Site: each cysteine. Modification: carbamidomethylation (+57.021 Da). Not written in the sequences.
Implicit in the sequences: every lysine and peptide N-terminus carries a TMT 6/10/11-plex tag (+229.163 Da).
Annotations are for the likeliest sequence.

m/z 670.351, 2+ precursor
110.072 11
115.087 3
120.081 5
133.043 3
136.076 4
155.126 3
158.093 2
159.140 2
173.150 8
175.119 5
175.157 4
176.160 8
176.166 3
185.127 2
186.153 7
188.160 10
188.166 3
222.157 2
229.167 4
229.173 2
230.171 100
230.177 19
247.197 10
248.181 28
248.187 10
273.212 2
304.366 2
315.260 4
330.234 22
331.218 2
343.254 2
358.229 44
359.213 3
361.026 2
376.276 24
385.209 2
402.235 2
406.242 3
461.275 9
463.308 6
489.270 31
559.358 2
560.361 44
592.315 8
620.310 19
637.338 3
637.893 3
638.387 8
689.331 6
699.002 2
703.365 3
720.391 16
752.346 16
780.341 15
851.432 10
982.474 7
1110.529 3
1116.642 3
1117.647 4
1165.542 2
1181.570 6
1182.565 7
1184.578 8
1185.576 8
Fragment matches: 376.28 = y1, 463.31 = y2, 560.36 = y3, 720.39 = y4, 851.43 = y5, 982.47 = y6, 358.23 = b1, 489.27 = b2, 620.31 = b3, 780.34 = b4, 703.37 = y4-NH3, 330.23 = a1, 461.28 = a2, 592.32 = a3, 752.35 = a4, 133.04 = immonium C(cam), 230.17 = cleaved tag
Putative peptide: QMMCPSK
Est. probability: 99%
Also possible: n/a
Modifications: only the fixed ones | Chemical formula: C50[13C]8H100N12[15N]2O15S3 | Theoretical neutral mass: 1338.6864 Da | Matched intensity: 61% | Backbone bonds with an ion: 6 of 6 | Protein: Protein bicaudal C homolog 1 (BICC1, Q9H694) | Taxon: Homo sapiens | Residues whose order the peaks leave open: none

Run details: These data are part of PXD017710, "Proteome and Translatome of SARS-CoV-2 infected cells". Source species: Homo sapiens. Sample conditions: run type: fraction series; material: cells; fraction: 6. The proteins had been digested by trypsin. Instrument: Q Exactive HF, HCD.